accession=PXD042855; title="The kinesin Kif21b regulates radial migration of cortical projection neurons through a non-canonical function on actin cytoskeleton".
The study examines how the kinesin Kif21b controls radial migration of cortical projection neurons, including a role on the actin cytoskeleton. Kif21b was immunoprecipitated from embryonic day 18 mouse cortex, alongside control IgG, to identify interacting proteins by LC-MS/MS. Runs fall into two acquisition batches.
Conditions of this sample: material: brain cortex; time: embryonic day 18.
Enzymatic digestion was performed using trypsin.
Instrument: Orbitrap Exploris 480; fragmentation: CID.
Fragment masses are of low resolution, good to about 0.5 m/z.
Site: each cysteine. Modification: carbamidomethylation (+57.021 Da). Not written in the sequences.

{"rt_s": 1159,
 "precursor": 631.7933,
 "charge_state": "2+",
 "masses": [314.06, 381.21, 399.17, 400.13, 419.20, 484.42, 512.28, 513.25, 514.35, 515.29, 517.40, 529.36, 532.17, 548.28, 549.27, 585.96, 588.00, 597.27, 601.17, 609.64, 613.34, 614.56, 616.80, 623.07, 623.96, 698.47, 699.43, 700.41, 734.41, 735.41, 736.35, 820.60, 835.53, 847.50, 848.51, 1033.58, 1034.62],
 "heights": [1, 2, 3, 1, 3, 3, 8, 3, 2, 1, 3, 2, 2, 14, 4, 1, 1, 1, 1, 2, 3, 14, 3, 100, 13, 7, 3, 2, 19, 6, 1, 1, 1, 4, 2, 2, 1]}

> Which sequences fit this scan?
QTWLWEEDR, confident, 99%

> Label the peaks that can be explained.
y3 419.20, y4 548.28, y5 734.41, y6 847.50, y7 1033.58, y7++ 517.40, b4 529.36, b3-NH3 399.17, b4-NH3 512.28, b5-NH3 698.47, p-H2O++ 623.07, b4-NH3 iso1 513.25, y4 iso1 549.27, b5-NH3 iso1 699.43, y5 iso1 735.41, y6 iso1 848.51, y7 iso1 1034.62